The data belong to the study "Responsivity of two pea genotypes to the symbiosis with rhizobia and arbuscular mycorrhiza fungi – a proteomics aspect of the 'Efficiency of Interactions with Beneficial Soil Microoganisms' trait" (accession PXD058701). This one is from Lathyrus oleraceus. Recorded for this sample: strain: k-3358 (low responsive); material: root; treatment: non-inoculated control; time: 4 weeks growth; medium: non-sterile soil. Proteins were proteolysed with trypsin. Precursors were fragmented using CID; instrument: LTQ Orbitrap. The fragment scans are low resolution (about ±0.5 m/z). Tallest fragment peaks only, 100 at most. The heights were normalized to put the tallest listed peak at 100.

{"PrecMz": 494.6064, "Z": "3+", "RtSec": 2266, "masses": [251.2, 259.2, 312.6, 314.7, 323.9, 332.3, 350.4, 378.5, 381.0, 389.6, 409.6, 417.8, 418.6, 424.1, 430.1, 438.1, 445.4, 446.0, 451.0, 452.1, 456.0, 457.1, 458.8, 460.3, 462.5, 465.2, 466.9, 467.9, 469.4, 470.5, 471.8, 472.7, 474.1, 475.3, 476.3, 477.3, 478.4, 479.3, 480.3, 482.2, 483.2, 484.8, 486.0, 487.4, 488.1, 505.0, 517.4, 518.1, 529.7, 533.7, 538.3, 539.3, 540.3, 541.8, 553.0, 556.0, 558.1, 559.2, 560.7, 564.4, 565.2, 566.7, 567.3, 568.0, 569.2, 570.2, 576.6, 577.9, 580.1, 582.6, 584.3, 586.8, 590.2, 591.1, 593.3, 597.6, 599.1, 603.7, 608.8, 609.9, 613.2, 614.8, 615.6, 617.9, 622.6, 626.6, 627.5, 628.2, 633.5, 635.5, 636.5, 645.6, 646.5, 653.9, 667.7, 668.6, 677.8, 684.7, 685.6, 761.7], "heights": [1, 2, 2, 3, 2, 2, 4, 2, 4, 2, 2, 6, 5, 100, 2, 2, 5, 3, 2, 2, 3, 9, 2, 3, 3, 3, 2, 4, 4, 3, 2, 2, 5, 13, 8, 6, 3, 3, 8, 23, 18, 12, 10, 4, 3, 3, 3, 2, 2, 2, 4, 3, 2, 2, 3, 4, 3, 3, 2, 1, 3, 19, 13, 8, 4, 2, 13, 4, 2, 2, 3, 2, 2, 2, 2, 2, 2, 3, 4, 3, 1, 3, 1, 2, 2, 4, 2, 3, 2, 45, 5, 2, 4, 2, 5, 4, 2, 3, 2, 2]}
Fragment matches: y11^3+ (424.1), y11^2+ (635.5), y10^2+ (566.7), y12^3+ (457.1), y4 (517.4), b6 (593.3)
Candidate: IVHGGEKDETKLR
ID confidence: confident, 99%
Modified residues: none
Elemental formula: C63H108N20O21
Precursor error: -1.6 ppm
Intensity explained: 33%
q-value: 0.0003
Residues whose order the peaks leave open: G4-E6, K7-E9, T10-R13